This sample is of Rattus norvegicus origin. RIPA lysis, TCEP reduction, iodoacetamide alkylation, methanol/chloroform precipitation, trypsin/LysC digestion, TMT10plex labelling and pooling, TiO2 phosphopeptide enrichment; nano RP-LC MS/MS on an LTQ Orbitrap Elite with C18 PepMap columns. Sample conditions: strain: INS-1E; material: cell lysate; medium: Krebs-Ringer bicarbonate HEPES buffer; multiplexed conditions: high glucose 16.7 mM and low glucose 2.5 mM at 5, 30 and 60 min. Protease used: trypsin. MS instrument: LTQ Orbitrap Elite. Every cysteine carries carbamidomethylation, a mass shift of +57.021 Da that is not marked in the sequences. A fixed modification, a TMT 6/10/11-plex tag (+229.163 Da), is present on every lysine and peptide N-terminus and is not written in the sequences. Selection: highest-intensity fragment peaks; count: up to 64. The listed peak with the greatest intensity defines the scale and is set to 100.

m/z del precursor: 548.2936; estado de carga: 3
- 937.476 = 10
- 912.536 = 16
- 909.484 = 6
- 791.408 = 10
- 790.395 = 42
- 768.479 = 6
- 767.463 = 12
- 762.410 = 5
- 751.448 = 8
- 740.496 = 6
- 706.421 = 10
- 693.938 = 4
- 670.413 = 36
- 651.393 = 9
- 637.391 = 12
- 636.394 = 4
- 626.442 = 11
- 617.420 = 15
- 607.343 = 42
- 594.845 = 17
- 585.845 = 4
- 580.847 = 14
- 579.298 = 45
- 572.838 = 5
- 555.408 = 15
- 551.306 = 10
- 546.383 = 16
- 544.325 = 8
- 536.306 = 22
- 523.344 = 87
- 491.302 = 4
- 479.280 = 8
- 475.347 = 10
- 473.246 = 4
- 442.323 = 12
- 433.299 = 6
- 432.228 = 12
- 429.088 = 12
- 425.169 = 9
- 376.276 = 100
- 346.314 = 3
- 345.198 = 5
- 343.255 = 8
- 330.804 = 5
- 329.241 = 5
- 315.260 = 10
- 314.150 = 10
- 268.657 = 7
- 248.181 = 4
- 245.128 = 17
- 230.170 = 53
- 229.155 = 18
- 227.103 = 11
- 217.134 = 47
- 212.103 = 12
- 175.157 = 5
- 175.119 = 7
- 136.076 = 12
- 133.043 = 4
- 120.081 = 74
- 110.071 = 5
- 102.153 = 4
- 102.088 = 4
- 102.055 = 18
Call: DSFPNFVACK
Reliability: very high
Molecular formula: C69[13C]8H117N15[15N]2O20S
Monoisotopic mass: 1641.8591 Da
Error: -0.1 ppm
Intensity explained: 41%
Backbone bonds with an ion: 8 of 9
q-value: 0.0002
From protein: NADH dehydrogenase [ubiquinone] 1 beta subcomplex subunit 7 (Ndufb7, D3ZLT1)
Protein positions: 72-81
Precursor neutral mass: 1641.859 Da
Fragment annotation: imm. F (120.081); imm. C(cam) (133.043); cleaved tag (230.170); y2²⁺ (268.657); b1 (345.198); y1 (376.276); b2 (432.228); y2 (536.306); a3 (551.306); b3 (579.298); y3 (607.343); y4 (706.421); b5 (790.395)